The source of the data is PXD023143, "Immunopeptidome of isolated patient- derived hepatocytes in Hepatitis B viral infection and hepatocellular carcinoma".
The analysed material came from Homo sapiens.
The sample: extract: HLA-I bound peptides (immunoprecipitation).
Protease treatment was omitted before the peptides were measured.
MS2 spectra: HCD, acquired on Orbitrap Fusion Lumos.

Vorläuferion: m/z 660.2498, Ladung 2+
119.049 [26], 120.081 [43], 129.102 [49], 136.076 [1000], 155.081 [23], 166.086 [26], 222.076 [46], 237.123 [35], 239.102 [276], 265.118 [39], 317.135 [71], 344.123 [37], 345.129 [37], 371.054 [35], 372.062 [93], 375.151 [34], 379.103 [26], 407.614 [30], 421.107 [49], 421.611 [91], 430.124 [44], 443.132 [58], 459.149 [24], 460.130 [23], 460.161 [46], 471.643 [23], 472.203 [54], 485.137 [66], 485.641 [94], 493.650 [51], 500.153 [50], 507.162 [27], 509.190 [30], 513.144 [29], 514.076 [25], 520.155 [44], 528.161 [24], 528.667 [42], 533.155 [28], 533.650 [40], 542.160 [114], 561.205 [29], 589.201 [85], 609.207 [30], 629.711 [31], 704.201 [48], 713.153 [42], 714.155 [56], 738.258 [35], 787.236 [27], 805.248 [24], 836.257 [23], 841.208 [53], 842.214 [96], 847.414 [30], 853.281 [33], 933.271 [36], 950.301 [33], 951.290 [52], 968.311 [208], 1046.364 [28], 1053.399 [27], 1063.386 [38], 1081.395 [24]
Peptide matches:
1. YTEDNDDDLYG - 0.99
Mods: none; Elemental formula: C55H74N12O26; Theoretical neutral mass: 1318.4837 Da; Precursor error: +1.0 ppm; Intensity explained: 46%; Taxon: Homo sapiens; Order not fixed by the main ion series: Y1-T2, E3-D4, N5-D6, Y10-G11
Matched peaks: 136.076 is Imm-Y, 237.123 is a2, 239.102 is y2, 265.118 is b2, 460.130 is internal DNDD, 509.190 is b4, 738.258 is b6, 836.257 is b7-NH3, 853.281 is b7, 950.301 is b8-H2O, 951.290 is b8-NH3, 968.311 is b8, 1053.399 is a9, 1063.386 is b9-H2O, 1081.395 is b9